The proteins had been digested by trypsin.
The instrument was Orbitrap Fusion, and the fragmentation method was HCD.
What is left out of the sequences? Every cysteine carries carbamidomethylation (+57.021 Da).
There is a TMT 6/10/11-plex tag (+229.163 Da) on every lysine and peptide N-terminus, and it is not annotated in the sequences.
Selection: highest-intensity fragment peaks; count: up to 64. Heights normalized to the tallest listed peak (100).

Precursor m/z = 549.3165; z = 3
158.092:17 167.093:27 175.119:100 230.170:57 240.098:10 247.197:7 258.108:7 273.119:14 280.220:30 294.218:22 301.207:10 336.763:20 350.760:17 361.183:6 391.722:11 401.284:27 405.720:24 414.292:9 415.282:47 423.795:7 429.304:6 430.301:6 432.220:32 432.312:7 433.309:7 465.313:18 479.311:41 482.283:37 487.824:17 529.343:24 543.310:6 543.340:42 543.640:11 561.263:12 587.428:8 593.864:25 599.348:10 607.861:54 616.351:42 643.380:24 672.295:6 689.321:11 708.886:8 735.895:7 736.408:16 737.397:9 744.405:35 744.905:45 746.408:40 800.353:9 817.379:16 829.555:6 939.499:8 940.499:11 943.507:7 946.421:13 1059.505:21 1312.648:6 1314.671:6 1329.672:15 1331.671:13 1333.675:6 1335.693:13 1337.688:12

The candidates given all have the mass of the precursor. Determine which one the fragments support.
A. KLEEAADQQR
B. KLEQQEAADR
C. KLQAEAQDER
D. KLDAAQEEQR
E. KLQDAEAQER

The peptide is KLEQQEAADR (B).

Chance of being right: 99%
Ion assignments:
| m/z | ion |
|---|---|
| 158.092 | y1-NH3+ |
| 175.119 | y1+ |
| 230.170 | whole tag |
| 240.098 | EQ-H2O internal |
| 258.108 | EQ internal |
| 273.119 | y2-NH3+ |
| 294.218 | b1++ |
| 350.760 | b2++ |
| 361.183 | y3+ |
| 415.282 | b3++ |
| 432.220 | y4+ |
| 479.311 | b4++ |
| 543.310 | parent-H2O+++ |
| 543.340 | b5++ |
| 543.640 | parent-NH3+++ |
| 561.263 | y5+ |
| 587.428 | b1+ |
| 599.348 | b6-NH3++ |
| 607.861 | b6++ |
| 643.380 | b7++ |
| 672.295 | y6-NH3+ |
| 689.321 | y6+ |
| 736.408 | b9++ |
| 800.353 | y7-NH3+ |
| 817.379 | y7+ |
| 829.555 | b3+ |
| 946.421 | y8+ |
| 1059.505 | y9+ |